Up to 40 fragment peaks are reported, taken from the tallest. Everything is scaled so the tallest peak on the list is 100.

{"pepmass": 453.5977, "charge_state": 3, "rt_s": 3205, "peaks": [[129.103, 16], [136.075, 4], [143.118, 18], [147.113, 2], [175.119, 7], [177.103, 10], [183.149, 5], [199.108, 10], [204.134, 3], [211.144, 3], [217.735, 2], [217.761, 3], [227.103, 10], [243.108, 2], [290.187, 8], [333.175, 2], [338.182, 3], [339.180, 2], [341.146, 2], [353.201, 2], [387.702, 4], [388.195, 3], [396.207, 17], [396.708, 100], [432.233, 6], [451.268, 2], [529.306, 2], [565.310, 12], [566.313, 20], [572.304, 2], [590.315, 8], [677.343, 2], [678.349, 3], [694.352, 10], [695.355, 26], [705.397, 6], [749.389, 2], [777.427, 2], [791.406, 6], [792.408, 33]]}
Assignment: not identified
Measured neutral mass: 1357.771 Da

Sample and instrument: Sample source (organism): Homo sapiens. Conditions of this sample: material: CD4+ T helper cells (TH0 culture); treatment: UV crosslinking; extract: oligo-dT RNA interactome capture eluate, RNase treated. The digesting enzyme was trypsin. Acquisition details: instrument Q Exactive HF, fragmentation HCD.